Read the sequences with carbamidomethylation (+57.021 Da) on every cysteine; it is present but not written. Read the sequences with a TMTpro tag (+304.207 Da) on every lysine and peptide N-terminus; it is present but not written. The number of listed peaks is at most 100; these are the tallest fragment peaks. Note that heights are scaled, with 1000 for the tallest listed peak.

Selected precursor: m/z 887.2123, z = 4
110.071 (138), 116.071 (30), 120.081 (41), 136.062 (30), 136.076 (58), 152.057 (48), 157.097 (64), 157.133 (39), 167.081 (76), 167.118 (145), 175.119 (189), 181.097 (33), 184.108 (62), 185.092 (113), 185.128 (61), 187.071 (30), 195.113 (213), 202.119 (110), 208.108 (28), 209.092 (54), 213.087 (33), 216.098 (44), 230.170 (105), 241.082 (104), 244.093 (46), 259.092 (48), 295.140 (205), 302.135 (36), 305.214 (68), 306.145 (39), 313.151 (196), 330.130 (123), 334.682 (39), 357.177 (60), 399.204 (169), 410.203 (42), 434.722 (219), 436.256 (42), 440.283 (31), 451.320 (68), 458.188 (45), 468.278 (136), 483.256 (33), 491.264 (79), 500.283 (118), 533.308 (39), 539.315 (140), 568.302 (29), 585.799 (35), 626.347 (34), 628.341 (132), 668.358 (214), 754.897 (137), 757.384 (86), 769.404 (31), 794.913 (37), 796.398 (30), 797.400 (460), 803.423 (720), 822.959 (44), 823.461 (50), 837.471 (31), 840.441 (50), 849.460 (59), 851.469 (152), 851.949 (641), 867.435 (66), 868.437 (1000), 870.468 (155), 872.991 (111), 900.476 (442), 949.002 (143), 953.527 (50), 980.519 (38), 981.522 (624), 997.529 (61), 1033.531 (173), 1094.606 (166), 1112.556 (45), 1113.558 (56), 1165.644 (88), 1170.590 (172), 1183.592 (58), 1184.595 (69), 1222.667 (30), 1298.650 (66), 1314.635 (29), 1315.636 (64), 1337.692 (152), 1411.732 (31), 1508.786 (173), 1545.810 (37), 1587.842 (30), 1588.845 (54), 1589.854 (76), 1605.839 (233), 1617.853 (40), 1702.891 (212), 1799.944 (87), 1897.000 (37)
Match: YAEEALLAGDPSQPPPPPLQHYLEQPVER [0.99]
Molecular formula: C155[13C]7H246N38[15N]2O49; Monoisotopic mass: 3544.8163 Da; Share of listed intensity explained: 80%; Source protein: Obscurin (OBSCN, Q5VST9); Location: 5807-5835; Measured neutral mass: 3544.820 Da
Marked peaks: 868.437 b(5); 803.423 y(13)(2+); 851.949 y(14)(2+); 981.522 b(6); 797.400 b(4); 900.476 y(15)(2+); 1605.839 y(13); 668.358 b(3); 195.113 int(PP); 1702.891 y(14); 295.140 int(PSQ-H2O); 313.151 int(PSQ); 175.119 y(1); 1033.531 y(8); 1508.786 y(12); 1170.590 y(9); 1094.606 b(7); 870.468 y(7); 1337.692 b(10); 167.118 int(PP-CO); 949.002 y(16)(2+); 539.315 b(2); 110.071 H immonium; 754.897 y(12)(2+); 468.278 b(1); 628.341 y(5); 330.130 int(AEE); 500.283 y(4); 185.092 int(PS); 202.119 y(3)(2+); 241.082 int(EE-H2O); 1165.644 b(8); 1799.944 y(15); 757.384 y(6); 167.081 int(PS-H2O); 305.214 cleaved tag; 1298.650 y(10); 157.097 int(PS-CO); 185.128 int(AL); 357.177 int(LAGD); 136.076 Y immonium; 953.527 a(6); 840.441 a(5); 259.092 int(EE); 244.093 int(AGD); 216.098 int(SQ); 410.203 int(PSQP); 436.256 int(PPLQ); 157.133 int(AL-CO); 533.308 int(PPPLQ); 1897.000 y(16); 794.913 y(13)-NH3(2+); 585.799 y(9)(2+); 213.087 int(DP); 483.256 y(4)-NH3; 440.283 a(1); 769.404 a(4); 1411.732 y(11); 1222.667 b(9); 568.302 y(14)(3+)

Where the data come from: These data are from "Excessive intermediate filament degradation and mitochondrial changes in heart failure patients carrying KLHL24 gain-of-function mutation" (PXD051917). Sample organism: Homo sapiens. Digestion was done with trypsin. MS/MS on Orbitrap Exploris 480, fragmentation by HCD.